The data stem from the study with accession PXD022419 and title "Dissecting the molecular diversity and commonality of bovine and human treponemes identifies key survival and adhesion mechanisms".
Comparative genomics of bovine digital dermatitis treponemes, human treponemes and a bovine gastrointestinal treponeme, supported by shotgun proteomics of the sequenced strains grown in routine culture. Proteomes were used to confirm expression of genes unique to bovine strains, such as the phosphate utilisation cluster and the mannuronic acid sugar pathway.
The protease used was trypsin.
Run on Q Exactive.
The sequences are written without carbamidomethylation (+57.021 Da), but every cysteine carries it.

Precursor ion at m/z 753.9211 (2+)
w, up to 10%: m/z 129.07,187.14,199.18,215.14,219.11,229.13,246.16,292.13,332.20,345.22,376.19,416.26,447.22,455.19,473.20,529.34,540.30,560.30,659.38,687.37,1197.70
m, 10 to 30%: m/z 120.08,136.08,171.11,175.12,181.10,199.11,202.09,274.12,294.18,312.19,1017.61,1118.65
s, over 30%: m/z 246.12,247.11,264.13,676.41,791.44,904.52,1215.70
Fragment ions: y1 +R = 175.12, y2 +A = 246.16, y3 +V = 345.22, y4 +A = 416.26, y5 +L = 529.34, y6 +F = 676.41, y7 +D = 791.44, y8 +I = 904.52, y9 +L = 1017.61, y10 +T = 1118.65, y11 +P = 1215.70, b2 +QY = 292.13, y2-NH3 = 229.13, y6-NH3 = 659.38, y11-H2O = 1197.70, b2-H2O = 274.12, b4-NH3 = 473.20, a2 = 264.13, AV internal = 171.11, PT-H2O internal = 181.10, TL-CO internal = 187.14, PT internal = 199.11, TL internal = 215.14, PTL-H2O internal = 294.18, PTL internal = 312.19, FLA internal = 332.20, IDF internal = 376.19, DFLA internal = 447.22, PTLID internal = 540.30, PTLIDF internal = 687.37, imm F = 120.08, imm Y = 136.08
Proposed peptide: QYPTLIDFLAVAR (firm, 99%)
Mods: none; Matched intensity: 81%; Bond coverage: 11 of 12; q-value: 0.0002; Protein: Band 7 domain-containing protein (TPE_2353, S5ZQA0); Position in protein: 260-272; Measured neutral mass: 1505.828 Da